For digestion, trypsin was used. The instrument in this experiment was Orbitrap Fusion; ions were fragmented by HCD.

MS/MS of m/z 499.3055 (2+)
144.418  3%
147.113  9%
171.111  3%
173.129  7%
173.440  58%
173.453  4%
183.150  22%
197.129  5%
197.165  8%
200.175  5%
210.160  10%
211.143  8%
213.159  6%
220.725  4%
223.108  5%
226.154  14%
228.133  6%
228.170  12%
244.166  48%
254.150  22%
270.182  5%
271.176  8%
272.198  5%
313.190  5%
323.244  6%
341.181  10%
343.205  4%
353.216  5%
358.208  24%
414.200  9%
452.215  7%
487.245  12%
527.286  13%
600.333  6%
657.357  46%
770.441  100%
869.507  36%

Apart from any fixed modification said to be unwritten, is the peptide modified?
No reportable modification.

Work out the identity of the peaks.
147.113  y1
171.111  LG internal
200.175  a2
210.160  b2-H2O
211.143  b2-NH3
213.159  VL internal
226.154  y2-H2O
228.170  b2
244.166  y2
270.182  VLG internal
323.244  b3-H2O
341.181  y3-NH3
358.208  y3
414.200  GLEN internal
487.245  y4
600.333  y5
657.357  y6
770.441  y7
869.507  y8

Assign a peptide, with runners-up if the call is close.
KVLGLENPK
Certainty: 99%